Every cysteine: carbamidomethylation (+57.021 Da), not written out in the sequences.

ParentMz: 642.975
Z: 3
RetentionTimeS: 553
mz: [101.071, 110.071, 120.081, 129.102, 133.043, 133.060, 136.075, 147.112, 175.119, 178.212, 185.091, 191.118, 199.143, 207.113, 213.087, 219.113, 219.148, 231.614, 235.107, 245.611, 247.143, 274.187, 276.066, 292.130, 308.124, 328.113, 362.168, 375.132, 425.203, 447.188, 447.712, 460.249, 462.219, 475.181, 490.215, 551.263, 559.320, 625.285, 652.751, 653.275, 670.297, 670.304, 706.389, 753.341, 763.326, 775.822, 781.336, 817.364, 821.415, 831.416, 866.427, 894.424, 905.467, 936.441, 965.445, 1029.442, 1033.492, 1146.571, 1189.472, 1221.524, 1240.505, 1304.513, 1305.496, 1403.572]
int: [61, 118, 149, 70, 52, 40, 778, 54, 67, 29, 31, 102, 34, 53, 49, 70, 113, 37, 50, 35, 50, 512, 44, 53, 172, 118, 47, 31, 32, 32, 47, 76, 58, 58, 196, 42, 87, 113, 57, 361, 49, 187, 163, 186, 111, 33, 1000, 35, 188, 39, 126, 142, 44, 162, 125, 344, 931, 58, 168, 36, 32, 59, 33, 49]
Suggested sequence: HSQHYQIPDDFVADVR
Chance of being right: 99%
Alternatives: none
Mods: none; Formula: C85H123N25O27; Intensity explained: 74%; Backbone bonds with an ion: 11 of 15; Observed mass: 1925.903 Da; Residues whose order the peaks leave open: H1-H4, A13-D14
Peak identities: 781.336 = b6; 1033.492 = y9; 136.075 = imm. Y; 274.187 = y2; 653.275 = b5; 490.215 = b4; 821.415 = y7; 753.341 = a6; 706.389 = y6; 936.441 = y8; 120.081 = imm. F; 894.424 = b7; 866.427 = a7; 328.113 = internal PDD; 110.071 = imm. H; 625.285 = a5; 219.148 = internal FV-28; 763.326 = b6-18; 559.320 = y5; 460.249 = y4; 175.119 = y1; 101.071 = imm. Q; 462.219 = a4; 475.181 = internal PDDF; 1146.571 = y10; 292.130 = internal YQ; 247.143 = internal FV; 213.087 = internal PD; 447.712 = b7^2; 362.168 = internal DFV; 1221.524 = b10; 245.611 = b4^2; 185.091 = internal PD-28

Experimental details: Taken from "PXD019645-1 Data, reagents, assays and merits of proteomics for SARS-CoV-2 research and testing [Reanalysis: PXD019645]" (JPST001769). Protein digestion was performed with trypsin. Analysis was carried out on Orbitrap Fusion Lumos.